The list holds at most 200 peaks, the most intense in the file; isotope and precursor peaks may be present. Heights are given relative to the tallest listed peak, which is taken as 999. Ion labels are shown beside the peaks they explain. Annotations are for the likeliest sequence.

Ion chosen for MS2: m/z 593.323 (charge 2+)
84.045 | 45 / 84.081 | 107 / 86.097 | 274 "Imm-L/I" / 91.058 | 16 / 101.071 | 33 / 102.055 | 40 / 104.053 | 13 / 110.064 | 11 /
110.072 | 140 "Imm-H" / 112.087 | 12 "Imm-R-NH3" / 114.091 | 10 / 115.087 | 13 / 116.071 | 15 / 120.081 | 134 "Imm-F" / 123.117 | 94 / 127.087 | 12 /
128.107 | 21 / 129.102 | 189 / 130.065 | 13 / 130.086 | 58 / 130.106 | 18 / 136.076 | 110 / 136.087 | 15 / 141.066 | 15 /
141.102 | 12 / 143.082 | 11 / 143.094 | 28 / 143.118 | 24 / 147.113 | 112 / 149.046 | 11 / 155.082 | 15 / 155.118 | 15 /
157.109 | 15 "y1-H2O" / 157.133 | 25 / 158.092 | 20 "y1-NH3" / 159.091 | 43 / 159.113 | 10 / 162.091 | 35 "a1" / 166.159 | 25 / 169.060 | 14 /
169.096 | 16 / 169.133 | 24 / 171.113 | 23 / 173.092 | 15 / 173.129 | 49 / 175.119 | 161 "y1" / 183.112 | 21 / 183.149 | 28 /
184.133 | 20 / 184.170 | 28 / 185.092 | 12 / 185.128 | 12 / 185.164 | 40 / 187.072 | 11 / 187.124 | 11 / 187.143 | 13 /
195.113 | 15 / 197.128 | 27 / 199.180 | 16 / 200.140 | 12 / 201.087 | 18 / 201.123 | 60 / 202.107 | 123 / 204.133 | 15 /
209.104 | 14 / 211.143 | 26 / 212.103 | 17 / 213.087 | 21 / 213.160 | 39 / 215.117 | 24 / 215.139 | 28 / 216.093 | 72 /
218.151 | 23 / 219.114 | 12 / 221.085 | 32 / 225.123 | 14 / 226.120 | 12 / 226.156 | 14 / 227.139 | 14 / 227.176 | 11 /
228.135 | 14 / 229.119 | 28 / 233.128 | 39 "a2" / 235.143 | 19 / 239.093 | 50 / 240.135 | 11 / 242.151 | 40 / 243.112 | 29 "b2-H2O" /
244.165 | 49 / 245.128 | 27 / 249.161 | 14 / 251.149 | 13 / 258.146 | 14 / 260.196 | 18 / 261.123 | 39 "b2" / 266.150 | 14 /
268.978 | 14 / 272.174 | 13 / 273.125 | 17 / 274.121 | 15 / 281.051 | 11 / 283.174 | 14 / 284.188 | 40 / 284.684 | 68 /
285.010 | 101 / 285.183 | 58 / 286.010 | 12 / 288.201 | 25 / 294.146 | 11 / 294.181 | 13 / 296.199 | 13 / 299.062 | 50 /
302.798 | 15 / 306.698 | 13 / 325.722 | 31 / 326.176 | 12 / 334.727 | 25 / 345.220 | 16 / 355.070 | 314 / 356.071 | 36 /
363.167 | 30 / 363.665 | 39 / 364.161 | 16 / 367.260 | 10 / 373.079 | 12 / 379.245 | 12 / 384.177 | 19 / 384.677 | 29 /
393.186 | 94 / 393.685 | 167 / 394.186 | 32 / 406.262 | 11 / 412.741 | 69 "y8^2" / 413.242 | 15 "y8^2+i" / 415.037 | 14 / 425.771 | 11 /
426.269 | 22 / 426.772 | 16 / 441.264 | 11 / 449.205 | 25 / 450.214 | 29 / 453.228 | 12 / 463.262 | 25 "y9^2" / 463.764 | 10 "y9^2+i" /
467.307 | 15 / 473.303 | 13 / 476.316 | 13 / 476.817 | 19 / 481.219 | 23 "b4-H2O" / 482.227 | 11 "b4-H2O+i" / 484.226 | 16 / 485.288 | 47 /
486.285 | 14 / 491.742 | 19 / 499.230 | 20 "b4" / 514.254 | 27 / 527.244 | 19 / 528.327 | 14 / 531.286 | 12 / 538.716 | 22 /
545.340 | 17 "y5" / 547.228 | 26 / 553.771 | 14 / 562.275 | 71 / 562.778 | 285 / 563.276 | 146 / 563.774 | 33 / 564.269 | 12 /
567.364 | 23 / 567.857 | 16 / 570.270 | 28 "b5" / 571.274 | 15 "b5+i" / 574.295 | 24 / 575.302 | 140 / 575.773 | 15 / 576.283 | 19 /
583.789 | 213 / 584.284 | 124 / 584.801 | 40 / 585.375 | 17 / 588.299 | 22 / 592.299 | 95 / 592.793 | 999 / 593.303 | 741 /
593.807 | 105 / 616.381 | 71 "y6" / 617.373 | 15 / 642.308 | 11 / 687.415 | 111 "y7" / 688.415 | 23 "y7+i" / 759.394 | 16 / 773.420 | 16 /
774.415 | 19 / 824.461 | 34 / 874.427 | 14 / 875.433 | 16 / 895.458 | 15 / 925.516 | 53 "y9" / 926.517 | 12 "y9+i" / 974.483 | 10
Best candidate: (+42.01)-FATHAAALSVR
ID confidence: 50%
Other contenders: something else (50%)
Neutral mass: 1184.631 Da

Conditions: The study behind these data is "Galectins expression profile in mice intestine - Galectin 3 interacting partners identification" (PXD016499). Sample source (organism): Mus musculus. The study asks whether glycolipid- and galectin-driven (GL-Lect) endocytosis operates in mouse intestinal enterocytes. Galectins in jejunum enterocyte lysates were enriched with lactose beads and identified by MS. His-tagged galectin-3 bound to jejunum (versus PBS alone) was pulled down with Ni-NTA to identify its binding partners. Recorded for this sample: strain: C57BL/6; material: jejunum enterocytes. The peptides come from proteins digested with trypsin. MS/MS fragmentation: HCD.